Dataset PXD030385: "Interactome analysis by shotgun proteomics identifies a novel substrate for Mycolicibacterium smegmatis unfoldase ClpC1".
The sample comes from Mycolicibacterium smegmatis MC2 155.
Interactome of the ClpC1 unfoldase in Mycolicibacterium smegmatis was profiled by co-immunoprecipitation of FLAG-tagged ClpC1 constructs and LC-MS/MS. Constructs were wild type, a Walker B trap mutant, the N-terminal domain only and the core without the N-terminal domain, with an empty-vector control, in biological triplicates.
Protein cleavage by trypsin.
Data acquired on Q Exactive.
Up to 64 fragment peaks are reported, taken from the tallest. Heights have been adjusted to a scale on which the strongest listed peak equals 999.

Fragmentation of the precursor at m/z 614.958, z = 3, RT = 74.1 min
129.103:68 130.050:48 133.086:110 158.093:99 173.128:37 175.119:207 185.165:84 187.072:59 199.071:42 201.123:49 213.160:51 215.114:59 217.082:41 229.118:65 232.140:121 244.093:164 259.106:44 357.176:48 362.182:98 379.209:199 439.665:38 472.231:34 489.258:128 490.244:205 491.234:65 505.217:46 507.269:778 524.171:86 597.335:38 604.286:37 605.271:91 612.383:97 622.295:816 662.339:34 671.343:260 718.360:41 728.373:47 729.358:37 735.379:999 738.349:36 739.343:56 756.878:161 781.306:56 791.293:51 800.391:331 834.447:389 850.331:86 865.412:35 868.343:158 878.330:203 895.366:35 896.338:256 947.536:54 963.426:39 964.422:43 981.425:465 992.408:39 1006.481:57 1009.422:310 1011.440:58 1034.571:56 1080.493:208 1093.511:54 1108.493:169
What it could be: unassigned